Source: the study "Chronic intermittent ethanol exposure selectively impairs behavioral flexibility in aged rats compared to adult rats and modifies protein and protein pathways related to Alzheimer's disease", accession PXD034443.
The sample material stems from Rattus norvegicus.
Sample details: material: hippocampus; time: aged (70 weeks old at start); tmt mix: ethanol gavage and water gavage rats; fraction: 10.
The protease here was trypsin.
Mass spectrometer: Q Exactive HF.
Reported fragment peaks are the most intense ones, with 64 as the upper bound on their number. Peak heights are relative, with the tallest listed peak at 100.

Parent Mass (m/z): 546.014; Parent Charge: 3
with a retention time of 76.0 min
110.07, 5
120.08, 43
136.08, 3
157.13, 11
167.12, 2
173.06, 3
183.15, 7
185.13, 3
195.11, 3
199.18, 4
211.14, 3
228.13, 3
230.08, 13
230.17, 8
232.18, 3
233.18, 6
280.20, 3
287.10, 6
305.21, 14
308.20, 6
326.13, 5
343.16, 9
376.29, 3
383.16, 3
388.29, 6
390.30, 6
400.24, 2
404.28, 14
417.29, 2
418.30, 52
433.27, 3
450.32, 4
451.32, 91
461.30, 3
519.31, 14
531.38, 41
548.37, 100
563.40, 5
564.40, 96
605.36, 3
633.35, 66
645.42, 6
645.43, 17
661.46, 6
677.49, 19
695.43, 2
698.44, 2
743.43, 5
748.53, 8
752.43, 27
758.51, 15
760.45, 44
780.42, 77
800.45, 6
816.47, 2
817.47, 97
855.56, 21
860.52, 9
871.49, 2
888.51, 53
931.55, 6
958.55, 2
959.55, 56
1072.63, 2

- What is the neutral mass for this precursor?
  Taking the proton mass 1.00728 off the m/z and then multiplying by 3 gives 1635.020 Da.

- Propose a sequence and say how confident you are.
  (tmtpro)-IINDGAAILK(tmtpro)
Assignment confidence: firm
Competing matches: none

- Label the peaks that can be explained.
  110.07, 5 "?"
120.08, 43 "?"
136.08, 3 "?"
157.13, 11 "int. AI-CO"
167.12, 2 "?"
173.06, 3 "int. DG"
183.15, 7 "?"
185.13, 3 "int. AI"
195.11, 3 "?"
199.18, 4 "?"
211.14, 3 "?"
228.13, 3 "int. IN"
230.08, 13 "int. ND"
230.17, 8 "?"
232.18, 3 "?"
233.18, 6 "?"
280.20, 3 "?"
287.10, 6 "int. NDG"
305.21, 14 "tag ion"
308.20, 6 "?"
326.13, 5 "?"
343.16, 9 "int. IND"
376.29, 3 "?"
383.16, 3 "?"
388.29, 6 "?"
390.30, 6 "a1"
400.24, 2 "?"
404.28, 14 "?"
417.29, 2 "?"
418.30, 52 "b1"
433.27, 3 "?"
450.32, 4 "?"
451.32, 91 "y1"
461.30, 3 "?"
519.31, 14 "?"
531.38, 41 "b2"
548.37, 100 "?"
563.40, 5 "?"
564.40, 96 "y2"
605.36, 3 "?"
633.35, 66 "?"
645.42, 6 "?"
645.43, 17 "b3"
661.46, 6 "?"
677.49, 19 "y3"
695.43, 2 "?"
698.44, 2 "?"
743.43, 5 "b4-NH3"
748.53, 8 "y4"
752.43, 27 "?"
758.51, 15 "?"
760.45, 44 "b4"
780.42, 77 "?"
800.45, 6 "b5-NH3"
816.47, 2 "?"
817.47, 97 "b5"
855.56, 21 "?"
860.52, 9 "a6"
871.49, 2 "b6-NH3"
888.51, 53 "b6"
931.55, 6 "a7"
958.55, 2 "?"
959.55, 56 "b7"
1072.63, 2 "b8"

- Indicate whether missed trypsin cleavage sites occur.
  None present.

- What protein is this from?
  Serine/threonine-protein phosphatase (Ppp3cc, E2CWF0), residues 60 to 69.

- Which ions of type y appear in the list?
  y1, y2, y3 and y4.

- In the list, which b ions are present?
  b1, b2, b3, b4, b5, b6, b7 and b8.